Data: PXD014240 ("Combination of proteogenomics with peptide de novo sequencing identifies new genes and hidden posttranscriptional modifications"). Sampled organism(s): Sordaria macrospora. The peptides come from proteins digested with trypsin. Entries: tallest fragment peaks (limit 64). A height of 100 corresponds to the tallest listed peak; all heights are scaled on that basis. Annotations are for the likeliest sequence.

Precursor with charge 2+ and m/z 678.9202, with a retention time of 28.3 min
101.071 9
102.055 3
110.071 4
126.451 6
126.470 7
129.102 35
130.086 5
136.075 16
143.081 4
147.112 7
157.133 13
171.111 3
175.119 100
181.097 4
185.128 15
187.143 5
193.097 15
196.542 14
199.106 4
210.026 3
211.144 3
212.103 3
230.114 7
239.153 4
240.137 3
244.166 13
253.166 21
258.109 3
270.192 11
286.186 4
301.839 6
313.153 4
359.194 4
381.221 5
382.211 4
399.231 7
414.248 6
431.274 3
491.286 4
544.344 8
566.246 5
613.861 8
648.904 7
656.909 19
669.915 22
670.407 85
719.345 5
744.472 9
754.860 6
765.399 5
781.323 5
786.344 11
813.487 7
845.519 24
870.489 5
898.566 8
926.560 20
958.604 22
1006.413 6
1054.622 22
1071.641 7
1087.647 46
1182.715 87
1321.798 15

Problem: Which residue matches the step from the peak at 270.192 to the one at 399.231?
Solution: Measured gap 129.039 versus residue mass 129.043: a match to glutamate (E).

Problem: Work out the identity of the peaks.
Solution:
y1 +R: 175.119
y3 +QK: 431.274
y6 +SLI: 744.472
y7 +T: 845.519
y8 +L: 958.604
y9 +E: 1087.647
b2 +IR: 270.192
b3 +E: 399.231
b7: 813.487
b8 +I: 926.560
b9 +Q: 1054.622
b10 +K: 1182.715
y2-NH3: 286.186
y3-NH3: 414.248
y10-NH3++: 613.861
b2-NH3: 253.166
b3-H2O: 381.221
b3-NH3: 382.211
a8: 898.566
parent-H2O++: 669.915
parent-NH3++: 670.407
imm Q: 101.071
imm E: 102.055

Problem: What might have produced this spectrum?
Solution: IRELTSLIQKR
Certainty: 0.99
Lower-ranked matches: none in contention

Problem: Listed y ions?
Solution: y1, y3, y6, y7, y8 and y9.

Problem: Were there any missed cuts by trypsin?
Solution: The number of missed sites is 2: after R2 and K10.

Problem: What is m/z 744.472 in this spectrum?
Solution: That peak, m/z 744.472, is y6: the last 6 residues (SLIQKR), charge 1+.

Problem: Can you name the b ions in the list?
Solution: b2, b3, b7, b8, b9 and b10.